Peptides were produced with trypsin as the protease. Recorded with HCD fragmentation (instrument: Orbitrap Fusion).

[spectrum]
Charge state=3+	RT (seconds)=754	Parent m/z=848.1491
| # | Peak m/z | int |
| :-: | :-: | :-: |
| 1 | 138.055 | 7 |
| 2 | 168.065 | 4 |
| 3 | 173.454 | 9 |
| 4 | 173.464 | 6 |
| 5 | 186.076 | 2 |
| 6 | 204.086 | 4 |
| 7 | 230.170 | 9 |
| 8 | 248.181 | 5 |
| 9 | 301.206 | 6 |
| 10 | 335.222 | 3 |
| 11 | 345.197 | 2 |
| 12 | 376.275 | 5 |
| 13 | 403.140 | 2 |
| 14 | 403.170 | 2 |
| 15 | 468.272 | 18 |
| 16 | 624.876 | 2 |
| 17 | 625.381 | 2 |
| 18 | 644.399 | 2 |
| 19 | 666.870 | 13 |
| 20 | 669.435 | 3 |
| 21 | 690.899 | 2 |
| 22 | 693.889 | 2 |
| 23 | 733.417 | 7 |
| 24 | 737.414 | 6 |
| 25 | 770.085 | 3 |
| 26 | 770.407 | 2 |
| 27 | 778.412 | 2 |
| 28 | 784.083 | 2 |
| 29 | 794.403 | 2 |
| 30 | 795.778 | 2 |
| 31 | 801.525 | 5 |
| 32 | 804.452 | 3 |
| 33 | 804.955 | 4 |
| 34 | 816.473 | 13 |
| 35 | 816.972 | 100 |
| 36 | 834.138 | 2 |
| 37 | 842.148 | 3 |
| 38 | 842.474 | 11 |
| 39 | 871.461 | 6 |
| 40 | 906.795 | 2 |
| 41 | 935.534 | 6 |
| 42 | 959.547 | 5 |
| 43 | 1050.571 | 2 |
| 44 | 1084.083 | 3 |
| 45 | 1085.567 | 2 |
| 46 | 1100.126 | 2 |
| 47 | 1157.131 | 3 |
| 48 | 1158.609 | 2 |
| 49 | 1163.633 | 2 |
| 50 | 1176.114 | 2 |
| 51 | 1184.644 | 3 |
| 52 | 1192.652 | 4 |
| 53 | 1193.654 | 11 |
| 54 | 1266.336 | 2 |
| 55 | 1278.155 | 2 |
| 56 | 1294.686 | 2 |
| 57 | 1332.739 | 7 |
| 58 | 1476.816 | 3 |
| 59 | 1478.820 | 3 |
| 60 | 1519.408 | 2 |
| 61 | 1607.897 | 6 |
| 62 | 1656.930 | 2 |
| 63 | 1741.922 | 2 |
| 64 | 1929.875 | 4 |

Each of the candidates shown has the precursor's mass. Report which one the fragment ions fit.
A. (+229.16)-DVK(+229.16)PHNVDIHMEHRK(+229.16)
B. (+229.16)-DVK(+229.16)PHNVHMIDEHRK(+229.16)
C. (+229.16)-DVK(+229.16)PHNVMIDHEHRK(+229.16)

Option C: (+229.16)-DVK(+229.16)PHNVMIDHEHRK(+229.16).

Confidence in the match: 99%
Matched peaks: 230.17 tag ion | 335.22 y_3++ | 345.20 b_1 | 376.28 y_1 | 468.27 y_5++ | 624.88 b_7++ | 625.38 b_7++ 13C | 669.44 y_3 | 733.42 y_14+++ | 801.53 b_3 | 804.45 b_10++ | 804.96 b_10++ 13C | 842.15 parent-H2O+++ | 842.47 parent-NH3+++ | 871.46 y_12++ | 935.53 y_5 | 1050.57 y_6 | 1084.08 b_14++ | 1294.69 y_8 | 1607.90 b_10 | 1741.92 y_12